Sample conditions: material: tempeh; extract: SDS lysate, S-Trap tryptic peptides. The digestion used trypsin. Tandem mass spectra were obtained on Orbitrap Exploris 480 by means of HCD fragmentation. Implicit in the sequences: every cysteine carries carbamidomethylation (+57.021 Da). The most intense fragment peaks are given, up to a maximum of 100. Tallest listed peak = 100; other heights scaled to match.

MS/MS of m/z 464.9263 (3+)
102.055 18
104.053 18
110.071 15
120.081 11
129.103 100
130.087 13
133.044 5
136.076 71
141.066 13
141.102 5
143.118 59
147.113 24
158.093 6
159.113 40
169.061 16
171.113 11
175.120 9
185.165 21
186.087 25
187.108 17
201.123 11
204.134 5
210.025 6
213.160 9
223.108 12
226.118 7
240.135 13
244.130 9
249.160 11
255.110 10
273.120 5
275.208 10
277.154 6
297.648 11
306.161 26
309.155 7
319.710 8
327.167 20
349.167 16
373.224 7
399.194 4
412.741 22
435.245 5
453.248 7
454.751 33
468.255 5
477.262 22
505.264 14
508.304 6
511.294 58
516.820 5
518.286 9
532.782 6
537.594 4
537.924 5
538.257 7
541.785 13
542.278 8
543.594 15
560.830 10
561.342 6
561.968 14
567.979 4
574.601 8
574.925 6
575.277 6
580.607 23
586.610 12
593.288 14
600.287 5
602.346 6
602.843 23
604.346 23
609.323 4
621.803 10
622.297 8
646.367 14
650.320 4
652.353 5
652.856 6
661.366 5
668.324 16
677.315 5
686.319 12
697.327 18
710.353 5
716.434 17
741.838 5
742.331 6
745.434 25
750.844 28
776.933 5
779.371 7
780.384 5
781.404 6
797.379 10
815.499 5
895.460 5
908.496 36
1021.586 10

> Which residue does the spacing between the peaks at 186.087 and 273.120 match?
Taking the difference yields 87.033, in agreement with serine (S), residue mass 87.032.

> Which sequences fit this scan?
ANSVIYVTRGQGK
Certainty: 99%

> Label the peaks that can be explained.
147.113 → y(1)
204.134 → y(2)
646.367 → y(6)
745.434 → y(7)
373.224 → y(7)^2
908.496 → y(8)
454.751 → y(8)^2
1021.586 → y(9)
511.294 → y(9)^2
560.830 → y(10)^2
604.346 → y(11)^2
661.366 → y(12)^2
186.087 → b(2)
273.120 → b(3)
129.103 → y(1)-H2O
130.087 → y(1)-NH3
187.108 → y(2)-NH3
652.856 → y(12)-NH3^2
169.061 → b(2)-NH3
255.110 → b(3)-H2O
158.093 → a(2)
136.076 → immonium Y